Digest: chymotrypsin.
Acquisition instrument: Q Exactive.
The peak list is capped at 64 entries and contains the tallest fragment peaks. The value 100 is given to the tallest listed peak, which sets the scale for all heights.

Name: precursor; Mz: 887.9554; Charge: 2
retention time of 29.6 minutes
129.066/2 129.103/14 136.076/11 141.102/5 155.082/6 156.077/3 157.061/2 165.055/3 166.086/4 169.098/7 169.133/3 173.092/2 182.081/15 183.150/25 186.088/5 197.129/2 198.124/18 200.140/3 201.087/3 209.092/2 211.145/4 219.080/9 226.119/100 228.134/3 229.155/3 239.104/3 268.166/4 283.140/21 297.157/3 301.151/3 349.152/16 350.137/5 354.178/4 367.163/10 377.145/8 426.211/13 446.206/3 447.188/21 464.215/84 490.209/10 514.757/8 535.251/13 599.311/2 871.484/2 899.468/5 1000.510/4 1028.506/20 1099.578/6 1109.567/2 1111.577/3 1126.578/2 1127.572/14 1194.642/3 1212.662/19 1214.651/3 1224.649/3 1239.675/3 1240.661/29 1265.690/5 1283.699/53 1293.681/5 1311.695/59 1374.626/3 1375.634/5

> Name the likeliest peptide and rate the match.
EALERTAQEVLAPQGY
Certainty: confident

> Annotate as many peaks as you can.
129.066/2 [none] 129.103/14 [none] 136.076/11 [imm(Y)] 141.102/5 [internal AP-CO] 155.082/6 [none] 156.077/3 [none] 157.061/2 [none] 165.055/3 [none] 166.086/4 [none] 169.098/7 [internal AP] 169.133/3 [none] 173.092/2 [a_2] 182.081/15 [y_1] 183.150/25 [none] 186.088/5 [internal QG] 197.129/2 [none] 198.124/18 [internal PQ-CO] 200.140/3 [none] 201.087/3 [b_2] 209.092/2 [none] 211.145/4 [none] 219.080/9 [none] 226.119/100 [internal PQ] 228.134/3 [none] 229.155/3 [none] 239.104/3 [y_2] 268.166/4 [none] 283.140/21 [internal PQG] 297.157/3 [internal APQ] 301.151/3 [internal TAQ] 349.152/16 [y_3-H2O] 350.137/5 [y_3-NH3] 354.178/4 [internal APQG] 367.163/10 [y_3] 377.145/8 [none] 426.211/13 [none] 446.206/3 [y_4-H2O] 447.188/21 [y_4-NH3] 464.215/84 [y_4] 490.209/10 [none] 514.757/8 [b_9 2+] 535.251/13 [y_5] 599.311/2 [b_5] 871.484/2 [none] 899.468/5 [b_8] 1000.510/4 [a_9] 1028.506/20 [b_9] 1099.578/6 [a_10] 1109.567/2 [b_10-H2O] 1111.577/3 [none] 1126.578/2 [none] 1127.572/14 [b_10] 1194.642/3 [none] 1212.662/19 [a_11] 1214.651/3 [none] 1224.649/3 [none] 1239.675/3 [none] 1240.661/29 [b_11] 1265.690/5 [none] 1283.699/53 [a_12] 1293.681/5 [b_12-H2O] 1311.695/59 [b_12] 1374.626/3 [none] 1375.634/5 [none]

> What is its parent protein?
Multidrug efflux system protein (NITMOv2_0025, A0A0K2G6J6), residues 859 to 874.

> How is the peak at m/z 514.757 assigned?
For m/z 514.757, the assignment is b_9 2+: the first 9 residues (EALERTAQE), charge 2+.

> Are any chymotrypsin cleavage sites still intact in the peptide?
Missed cleavages: 2; C-terminal to L3 and L11.

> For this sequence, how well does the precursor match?
Taking 887.9521 as the calculated m/z, the error equals +3.7 ppm.